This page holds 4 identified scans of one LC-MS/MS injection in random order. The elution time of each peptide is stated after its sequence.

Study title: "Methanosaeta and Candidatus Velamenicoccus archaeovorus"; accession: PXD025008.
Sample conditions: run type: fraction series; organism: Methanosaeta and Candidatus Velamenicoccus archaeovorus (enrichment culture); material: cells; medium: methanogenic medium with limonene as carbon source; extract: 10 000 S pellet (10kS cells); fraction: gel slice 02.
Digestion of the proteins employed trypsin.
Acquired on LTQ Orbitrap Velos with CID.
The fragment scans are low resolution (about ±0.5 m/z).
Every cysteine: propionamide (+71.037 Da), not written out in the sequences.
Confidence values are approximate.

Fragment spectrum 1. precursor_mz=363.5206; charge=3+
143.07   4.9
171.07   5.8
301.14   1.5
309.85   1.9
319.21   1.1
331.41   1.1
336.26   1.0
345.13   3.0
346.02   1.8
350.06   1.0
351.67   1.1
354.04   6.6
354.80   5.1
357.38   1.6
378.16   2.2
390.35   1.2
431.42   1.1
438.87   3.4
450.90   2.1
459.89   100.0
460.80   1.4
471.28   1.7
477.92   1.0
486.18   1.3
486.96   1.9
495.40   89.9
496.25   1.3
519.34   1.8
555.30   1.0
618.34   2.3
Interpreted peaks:
459.89 y7 2+
495.40 y8 2+
171.07 b2
143.07 a2
618.34 y5
378.16 y6 2+
450.90 y7-H2O 2+
ID: VAYHVENTR
Estimated confidence: confident
Eluted at 12.8 min

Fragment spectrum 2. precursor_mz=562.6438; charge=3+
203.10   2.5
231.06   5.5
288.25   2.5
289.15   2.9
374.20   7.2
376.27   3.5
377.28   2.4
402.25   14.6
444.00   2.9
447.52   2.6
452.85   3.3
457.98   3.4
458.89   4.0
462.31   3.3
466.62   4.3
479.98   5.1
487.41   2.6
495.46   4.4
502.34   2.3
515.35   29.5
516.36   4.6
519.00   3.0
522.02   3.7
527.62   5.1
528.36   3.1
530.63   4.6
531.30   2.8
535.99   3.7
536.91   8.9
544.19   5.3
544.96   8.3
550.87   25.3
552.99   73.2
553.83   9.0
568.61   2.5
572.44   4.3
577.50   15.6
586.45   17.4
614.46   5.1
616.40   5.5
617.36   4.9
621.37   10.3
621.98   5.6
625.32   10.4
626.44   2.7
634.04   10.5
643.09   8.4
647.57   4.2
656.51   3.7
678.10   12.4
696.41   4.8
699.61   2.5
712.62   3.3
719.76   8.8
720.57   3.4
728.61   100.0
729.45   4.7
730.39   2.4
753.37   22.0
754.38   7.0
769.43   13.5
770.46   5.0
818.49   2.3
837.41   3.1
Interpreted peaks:
728.61 y12 2+ or y6
515.35 y4
586.45 b10 2+
577.50 b10-H2O 2+
402.25 y3
678.10 y11 2+
634.04 b11-H2O 2+
621.37 y10 2+
536.91 b9 2+
643.09 b11 2+
231.06 b2
614.46 y5
516.36 y4 13C
289.15 y2
203.10 a2
ID: TETLLRDENVLLNR
Estimated confidence: confident
Eluted at 47.3 min

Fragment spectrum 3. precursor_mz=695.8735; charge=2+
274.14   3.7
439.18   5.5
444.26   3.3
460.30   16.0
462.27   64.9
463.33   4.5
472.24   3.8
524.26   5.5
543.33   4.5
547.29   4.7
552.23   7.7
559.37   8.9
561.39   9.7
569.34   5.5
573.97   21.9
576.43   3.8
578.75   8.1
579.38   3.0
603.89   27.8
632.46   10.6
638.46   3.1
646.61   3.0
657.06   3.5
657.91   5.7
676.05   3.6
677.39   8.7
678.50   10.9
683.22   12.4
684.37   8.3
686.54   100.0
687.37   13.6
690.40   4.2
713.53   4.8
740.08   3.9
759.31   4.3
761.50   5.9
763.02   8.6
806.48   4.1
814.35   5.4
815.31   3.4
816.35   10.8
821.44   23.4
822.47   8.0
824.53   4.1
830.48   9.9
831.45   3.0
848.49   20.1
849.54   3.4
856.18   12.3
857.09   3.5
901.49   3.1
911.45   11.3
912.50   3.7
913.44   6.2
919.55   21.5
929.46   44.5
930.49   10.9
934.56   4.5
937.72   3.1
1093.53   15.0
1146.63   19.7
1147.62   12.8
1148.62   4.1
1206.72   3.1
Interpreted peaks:
686.54 precursor-H2O 2+
462.27 y4
929.46 b9
603.89 y11 2+
919.55 y9
848.49 y8
460.30 y9 2+
1093.53 y10
911.45 b9-H2O
930.49 b9 13C
632.46 y6
830.48 b8
561.39 y5
761.50 y7
547.29 y10 2+
463.33 y4 13C
759.31 b7
472.24 b4
912.50 b9-H2O 13C
849.54 y8 13C
1206.72 y11
ID: IALCASEAVPFAK
Estimated confidence: confident
Eluted at 49.0 min

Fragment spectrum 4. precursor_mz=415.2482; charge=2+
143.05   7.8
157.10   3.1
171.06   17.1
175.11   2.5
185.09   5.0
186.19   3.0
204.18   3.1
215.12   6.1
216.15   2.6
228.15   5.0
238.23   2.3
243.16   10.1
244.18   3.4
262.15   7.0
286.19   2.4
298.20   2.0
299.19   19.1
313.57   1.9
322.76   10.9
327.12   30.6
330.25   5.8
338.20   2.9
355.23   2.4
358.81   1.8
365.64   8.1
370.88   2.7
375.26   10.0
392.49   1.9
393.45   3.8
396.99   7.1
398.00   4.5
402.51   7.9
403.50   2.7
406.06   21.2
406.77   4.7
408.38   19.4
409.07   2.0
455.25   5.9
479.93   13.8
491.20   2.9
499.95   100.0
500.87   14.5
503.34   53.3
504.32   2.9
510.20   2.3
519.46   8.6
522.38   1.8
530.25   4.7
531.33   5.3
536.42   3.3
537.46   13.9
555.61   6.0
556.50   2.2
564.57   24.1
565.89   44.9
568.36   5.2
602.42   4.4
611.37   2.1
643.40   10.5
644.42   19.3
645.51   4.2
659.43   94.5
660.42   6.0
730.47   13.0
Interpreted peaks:
659.43 y5
299.19 b3
171.06 b2
730.47 y6
660.42 y5 13C
330.25 y5 2+
531.33 y4
157.10 y1-H2O
175.11 y1
ID: VAQEKVR
Estimated confidence: fairly confident
Other candidates: QVVQISR (doubtful)
Another sequence also explains some of the peaks.
Eluted at 20.5 min